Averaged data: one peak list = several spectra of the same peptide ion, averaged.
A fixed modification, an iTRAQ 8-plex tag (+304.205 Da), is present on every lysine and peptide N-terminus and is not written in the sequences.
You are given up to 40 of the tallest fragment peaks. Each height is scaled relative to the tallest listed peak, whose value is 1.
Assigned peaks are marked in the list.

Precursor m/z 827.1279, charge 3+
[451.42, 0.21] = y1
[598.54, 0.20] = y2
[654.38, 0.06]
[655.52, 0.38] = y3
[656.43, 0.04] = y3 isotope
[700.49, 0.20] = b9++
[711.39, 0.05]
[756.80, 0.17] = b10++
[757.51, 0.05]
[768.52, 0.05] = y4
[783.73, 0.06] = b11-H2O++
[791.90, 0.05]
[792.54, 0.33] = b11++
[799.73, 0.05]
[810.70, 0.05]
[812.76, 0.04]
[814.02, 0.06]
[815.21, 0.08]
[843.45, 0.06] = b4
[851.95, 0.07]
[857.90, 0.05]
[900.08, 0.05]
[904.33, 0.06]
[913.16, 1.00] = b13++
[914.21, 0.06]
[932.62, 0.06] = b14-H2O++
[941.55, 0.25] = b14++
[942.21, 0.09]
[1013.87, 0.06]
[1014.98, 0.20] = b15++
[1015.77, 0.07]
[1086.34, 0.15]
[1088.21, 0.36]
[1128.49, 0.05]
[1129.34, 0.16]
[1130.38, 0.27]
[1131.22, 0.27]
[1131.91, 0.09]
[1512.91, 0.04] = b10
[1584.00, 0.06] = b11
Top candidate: DYLFNLEEALAQLGFK
Posterior probability: 0.90
PTMs: only the fixed ones
Theoretical neutral mass: 2478.3620 Da
Explained intensity: 58%

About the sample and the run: Sample: Arabidopsis thaliana. Dissociation method: CID. Fragment masses are of low resolution, good to about 0.5 m/z.